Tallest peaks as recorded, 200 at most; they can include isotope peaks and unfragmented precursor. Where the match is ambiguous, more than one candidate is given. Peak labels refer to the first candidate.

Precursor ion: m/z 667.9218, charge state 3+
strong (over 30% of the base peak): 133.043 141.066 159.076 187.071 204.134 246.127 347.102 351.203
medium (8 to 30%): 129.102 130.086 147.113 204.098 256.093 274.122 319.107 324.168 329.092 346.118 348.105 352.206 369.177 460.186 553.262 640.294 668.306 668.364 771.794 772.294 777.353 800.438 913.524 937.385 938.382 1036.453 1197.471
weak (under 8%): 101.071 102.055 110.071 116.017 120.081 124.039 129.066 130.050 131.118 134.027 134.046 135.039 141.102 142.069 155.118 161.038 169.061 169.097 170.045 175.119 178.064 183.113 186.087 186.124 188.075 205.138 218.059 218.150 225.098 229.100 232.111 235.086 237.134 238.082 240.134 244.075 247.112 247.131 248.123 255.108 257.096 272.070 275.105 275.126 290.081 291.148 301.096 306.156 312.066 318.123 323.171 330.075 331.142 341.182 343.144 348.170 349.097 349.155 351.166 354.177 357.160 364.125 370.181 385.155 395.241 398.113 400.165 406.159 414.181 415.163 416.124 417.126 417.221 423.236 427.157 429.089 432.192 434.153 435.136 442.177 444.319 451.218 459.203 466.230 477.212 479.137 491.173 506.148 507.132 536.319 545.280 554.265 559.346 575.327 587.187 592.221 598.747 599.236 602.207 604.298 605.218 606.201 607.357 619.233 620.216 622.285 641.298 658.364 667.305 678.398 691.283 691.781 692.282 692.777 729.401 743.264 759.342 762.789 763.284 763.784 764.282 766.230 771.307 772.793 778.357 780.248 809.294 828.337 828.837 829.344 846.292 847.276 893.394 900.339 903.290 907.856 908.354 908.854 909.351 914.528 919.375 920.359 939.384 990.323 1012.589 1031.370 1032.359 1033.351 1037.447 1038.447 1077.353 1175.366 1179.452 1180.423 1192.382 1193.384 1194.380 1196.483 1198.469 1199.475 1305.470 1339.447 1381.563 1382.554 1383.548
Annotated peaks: 147.113: y1 +K | 204.134: y2 +G | 351.203: y3 +F | 466.230: y4 +D | 553.262: y5 +S | 640.294: y6 +S | 777.353: y7 +H | 937.385: y8 +C[+57.0215] | 1036.453: y9 +V | 1196.483: y10 +C[+57.0215] | 598.747: y10++ | 1382.554: y12 +GQ[+0.9840] | 691.781: y12++ | 771.794: y13++ +C[+57.0215] | 828.337: y14++ +L | 908.354: y15++ +C[+57.0215] | 187.071: b2 +GE | 347.102: b3 +C[+57.0215] | 460.186: b4 +L | 620.216: b5 +C[+57.0215] | 129.102: y1-H2O | 130.086: y1-NH3 | 186.124: y2-H2O | 622.285: y6-H2O | 759.342: y7-H2O | 919.375: y8-H2O | 920.359: y8-NH3 | 1179.452: y10-NH3 | 762.789: y13-H2O++ | 763.284: y13-NH3++ | 169.061: b2-H2O | 329.092: b3-H2O | 442.177: b4-H2O | 602.207: b5-H2O | 159.076: a2 | 319.107: a3 | 432.192: a4 | 592.221: a5 | 218.059: internal-C[+57.0215]G | 225.098: internal-HS | 246.127: internal-C[+57.0215]L-CO | 272.070: internal-EC[+57.0215]-H2O | 274.122: internal-C[+57.0215]L | 290.081: internal-EC[+57.0215] | 331.142: internal-LC[+57.0215]G | 427.157: internal-HSSD | 434.153: internal-C[+57.0215]LC[+57.0215] | 491.173: internal-C[+57.0215]LC[+57.0215]G | 507.132: internal-C[+57.0215]GQ[+0.9840]C[+57.0215] | 102.055: immonium E | 110.071: immonium H | 120.081: immonium F | 133.043: immonium C(cam) | 134.046: immonium C(cam) isotope | 188.075: b2 isotope | 205.138: y2 isotope | 247.131: internal-C[+57.0215]L-CO isotope | 275.126: internal-C[+57.0215]L isotope | 348.105: b3 isotope | 352.206: y3 isotope | 554.265: y5 isotope | 641.298: y6 isotope | 692.282: y12++ isotope | 692.777: y12++ 2nd isotope | 763.784: y13-NH3++ isotope | 764.282: y13-NH3++ 2nd isotope | 772.294: y13++ isotope | 772.793: y13++ 2nd isotope | 778.357: y7 isotope | 828.837: y14++ isotope | 829.344: y14++ 2nd isotope | 908.854: y15++ isotope | 909.351: y15++ 2nd isotope | 938.382: y8 isotope | 939.384: y8 2nd isotope | 1037.447: y9 isotope | 1038.447: y9 2nd isotope | 1383.548: y12 isotope
Plausible peptides: {"GEC[+57.0215]LC[+57.0215]GQ[+0.9840]C[+57.0215]VC[+57.0215]HSSDFGK": "high, 99%"}
Monoisotopic mass: 2000.7485 Da; Intensity explained: 67%; Source protein: Integrin beta-3 (ITGB3, P05106); Position in protein: 525-541; Precursor neutral mass: 2000.744 Da; Residues the ladder does not order: G1-E2, G6-Q7

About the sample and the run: The sample was prepared from Homo sapiens. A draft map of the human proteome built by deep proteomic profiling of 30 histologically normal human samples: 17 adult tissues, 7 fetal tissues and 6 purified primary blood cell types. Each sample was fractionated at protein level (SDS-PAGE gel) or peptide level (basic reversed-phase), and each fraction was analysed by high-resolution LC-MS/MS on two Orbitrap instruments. The sample: clinical group: histologically normal; time: adult; material: platelets; extract: basic reversed-phase peptide fractionation; method: basic reversed-phase fractionation, LTQ Orbitrap Velos; fraction: 24. The sample was digested using trypsin. Tandem mass spectra were obtained by HCD.